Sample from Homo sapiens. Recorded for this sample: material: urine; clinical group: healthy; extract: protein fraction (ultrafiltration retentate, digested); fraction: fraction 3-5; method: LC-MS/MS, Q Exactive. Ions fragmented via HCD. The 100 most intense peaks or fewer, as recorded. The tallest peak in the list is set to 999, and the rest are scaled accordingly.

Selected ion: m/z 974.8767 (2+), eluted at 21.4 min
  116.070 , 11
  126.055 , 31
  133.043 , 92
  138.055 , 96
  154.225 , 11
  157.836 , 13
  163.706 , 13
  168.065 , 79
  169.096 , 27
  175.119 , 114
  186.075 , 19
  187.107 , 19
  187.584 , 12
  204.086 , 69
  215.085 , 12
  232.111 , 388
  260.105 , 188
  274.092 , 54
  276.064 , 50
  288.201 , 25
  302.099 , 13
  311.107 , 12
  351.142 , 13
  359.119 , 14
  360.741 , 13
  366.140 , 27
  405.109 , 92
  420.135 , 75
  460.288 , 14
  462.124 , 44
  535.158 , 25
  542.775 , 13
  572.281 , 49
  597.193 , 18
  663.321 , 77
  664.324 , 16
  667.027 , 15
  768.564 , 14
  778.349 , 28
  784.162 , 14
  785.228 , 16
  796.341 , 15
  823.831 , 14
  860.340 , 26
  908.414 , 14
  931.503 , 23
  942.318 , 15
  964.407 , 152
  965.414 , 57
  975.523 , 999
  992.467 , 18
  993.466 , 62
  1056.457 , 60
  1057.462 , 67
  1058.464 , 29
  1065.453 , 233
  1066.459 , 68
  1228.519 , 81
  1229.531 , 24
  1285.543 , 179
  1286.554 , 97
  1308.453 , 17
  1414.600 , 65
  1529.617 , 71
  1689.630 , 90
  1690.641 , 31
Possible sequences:
  C(+57.02)VC(+57.02)DEGYTGEDC(+57.02)SQLR	confident, 99%
Elemental formula: C75H117N23O32S3
Matched intensity: 54%
Cleavages seen: 11 of 15
From protein: Tenascin (TNC, P24821)
Residues: 423-438
Residues the ladder does not order: C1-V2, G9-E10, C12-Q14
Interpreted peaks: 133.043 a1, 175.119 y1, 232.111 a2, 260.105 b2, 276.064 int(C(+57.02)D), 288.201 y2, 302.099 int(DEG), 405.109 int(C(+57.02)DE), 420.135 b3, 462.124 int(C(+57.02)DEG), 535.158 b4, 663.321 y5, 664.324 y5 M+1, 778.349 y6, 964.407 y8, 965.414 y8 M+1, 1065.453 y9, 1066.459 y9 M+1, 1228.519 y10, 1229.531 y10 M+1, 1285.543 y11, 1286.554 y11 M+1, 1414.600 y12, 1529.617 y13, 1689.630 y14, 1690.641 y14 M+1